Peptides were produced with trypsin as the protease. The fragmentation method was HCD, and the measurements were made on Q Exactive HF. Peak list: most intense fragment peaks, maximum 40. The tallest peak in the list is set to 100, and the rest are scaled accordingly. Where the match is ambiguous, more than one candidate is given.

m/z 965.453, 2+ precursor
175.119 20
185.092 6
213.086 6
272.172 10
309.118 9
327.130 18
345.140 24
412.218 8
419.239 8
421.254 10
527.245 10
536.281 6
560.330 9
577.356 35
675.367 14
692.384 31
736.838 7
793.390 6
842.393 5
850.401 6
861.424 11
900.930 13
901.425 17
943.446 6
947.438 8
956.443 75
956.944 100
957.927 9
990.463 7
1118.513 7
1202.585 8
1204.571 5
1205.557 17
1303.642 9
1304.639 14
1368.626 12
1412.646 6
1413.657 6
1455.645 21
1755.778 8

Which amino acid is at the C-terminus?
Arginine, symbol R.

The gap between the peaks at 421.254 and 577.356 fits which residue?
The gap amounts to 156.102; the matching residue is arginine (R) at residue mass 156.101.

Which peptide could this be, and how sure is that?
ETNISYSQEADDRVFR (confidence 0.99)

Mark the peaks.
956.94 prec-NH3++; 956.44 prec-H2O++; 577.36 y4+; 692.38 y5+; 345.14 b3+; 1455.65 y12-NH3+; 175.12 y1+; 327.13 b3-H2O+; 1205.56 y10-NH3+; 901.43 y15++ isotope; 675.37 y5-NH3+; 900.93 y15++; 1368.63 y11-NH3+; 861.42 y7-NH3+; 421.25 y3+; 527.25 b5-H2O+; 560.33 y4-NH3+; 1755.78 b15+; 736.84 y12++; 990.46 y8-NH3+; 1118.51 y9-NH3+; 213.09 b2-H2O+; 850.40 y14++; 793.39 y13++; 1204.57 y10-H2O+

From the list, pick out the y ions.
y1, y3, y4, y5, y12, y13, y14 and y15.